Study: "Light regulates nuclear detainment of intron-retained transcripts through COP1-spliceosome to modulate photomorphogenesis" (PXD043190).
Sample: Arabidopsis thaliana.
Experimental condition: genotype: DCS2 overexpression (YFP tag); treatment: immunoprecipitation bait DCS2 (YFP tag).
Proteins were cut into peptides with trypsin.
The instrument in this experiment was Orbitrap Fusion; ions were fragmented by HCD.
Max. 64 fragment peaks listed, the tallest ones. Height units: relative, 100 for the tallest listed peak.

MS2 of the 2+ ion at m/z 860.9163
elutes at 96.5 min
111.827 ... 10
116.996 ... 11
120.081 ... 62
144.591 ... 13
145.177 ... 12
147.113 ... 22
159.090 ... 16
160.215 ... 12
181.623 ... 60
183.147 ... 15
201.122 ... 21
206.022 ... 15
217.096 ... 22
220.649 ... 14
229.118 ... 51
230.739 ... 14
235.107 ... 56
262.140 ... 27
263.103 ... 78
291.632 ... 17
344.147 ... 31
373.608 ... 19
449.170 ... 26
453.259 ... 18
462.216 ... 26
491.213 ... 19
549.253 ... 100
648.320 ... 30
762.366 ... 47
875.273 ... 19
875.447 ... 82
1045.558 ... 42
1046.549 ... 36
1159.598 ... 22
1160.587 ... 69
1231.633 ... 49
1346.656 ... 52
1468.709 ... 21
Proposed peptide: FDIDANGILNVSAEDK - good
Calculated monoisotopic mass: 1719.8315 Da
Mass error: -7.8 ppm
Bonds covered: 11 of 15
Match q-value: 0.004
Precursor neutral mass: 1719.818 Da
Specificity: one end was not made by the enzyme
Order not fixed by the main ion series: F1-D2, I3-D4, G7-I8, A13-E14
Ions assigned: 147.113: y1, 262.140: y2, 462.216: y4, 549.253: y5, 648.320: y6, 762.366: y7, 875.447: y8, 1045.558: y10, 1159.598: y11, 263.103: b2, 491.213: b4, 235.107: a2, 201.122: DI-CO internal, 229.118: DI internal, 344.147: DID internal, 120.081: F immonium